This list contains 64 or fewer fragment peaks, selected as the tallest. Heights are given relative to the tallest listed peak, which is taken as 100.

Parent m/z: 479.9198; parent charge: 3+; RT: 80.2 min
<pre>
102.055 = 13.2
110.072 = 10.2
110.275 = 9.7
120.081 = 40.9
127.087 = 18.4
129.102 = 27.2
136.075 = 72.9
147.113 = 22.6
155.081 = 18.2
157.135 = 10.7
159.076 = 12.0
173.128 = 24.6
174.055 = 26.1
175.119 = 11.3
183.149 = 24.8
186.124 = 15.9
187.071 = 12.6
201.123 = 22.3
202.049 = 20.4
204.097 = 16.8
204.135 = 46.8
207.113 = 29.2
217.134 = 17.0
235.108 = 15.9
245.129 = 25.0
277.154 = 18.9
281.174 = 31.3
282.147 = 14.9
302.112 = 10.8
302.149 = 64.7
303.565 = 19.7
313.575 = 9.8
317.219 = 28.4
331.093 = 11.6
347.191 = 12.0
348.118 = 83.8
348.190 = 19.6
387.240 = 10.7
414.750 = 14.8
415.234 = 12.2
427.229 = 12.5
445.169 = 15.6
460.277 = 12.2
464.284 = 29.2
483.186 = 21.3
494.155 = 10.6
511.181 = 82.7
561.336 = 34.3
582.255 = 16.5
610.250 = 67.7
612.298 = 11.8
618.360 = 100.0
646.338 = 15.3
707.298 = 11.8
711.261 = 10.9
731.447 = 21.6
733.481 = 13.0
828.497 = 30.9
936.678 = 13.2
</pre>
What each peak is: y1 +K = 147.113 | y2 +G = 204.135 | y3 +L = 317.219 | y4 +F = 464.284 | y5 +P = 561.336 | y5++ = 281.174 | y6 +G = 618.360 | y7 +L = 731.447 | y8 +P = 828.497 | y8++ = 414.750 | b2 +W(diox)E = 348.118 | b3 +Y = 511.181 | b4 +V = 610.250 | b5 +P = 707.298 | y1-H2O = 129.102 | y2-H2O = 186.124 | a3 = 483.186 | a4 = 582.255 | int. GP-CO = 127.087 | int. GP = 155.081 | int. PF-CO = 217.134 | int. PF = 245.129 | int. GPF = 302.149 | int. LGPF = 415.234 | Imm-E = 102.055 | Imm-F = 120.081 | Imm-Y = 136.075
Best match: W(diox)EYVPLGPFLGK (high, 90%)
Calculated mass: 1436.7340 Da | Error: +2.5 ppm | Matched intensity: 66% | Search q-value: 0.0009 | Order taken from the database: W1-E2

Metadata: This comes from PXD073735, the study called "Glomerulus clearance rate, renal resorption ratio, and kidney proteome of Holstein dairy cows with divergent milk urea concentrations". The sample derives from Bos taurus. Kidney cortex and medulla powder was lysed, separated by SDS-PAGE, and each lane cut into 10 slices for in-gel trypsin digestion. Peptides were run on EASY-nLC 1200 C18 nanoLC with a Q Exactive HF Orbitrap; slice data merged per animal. The sample was digested using trypsin. Run on Q Exactive HF.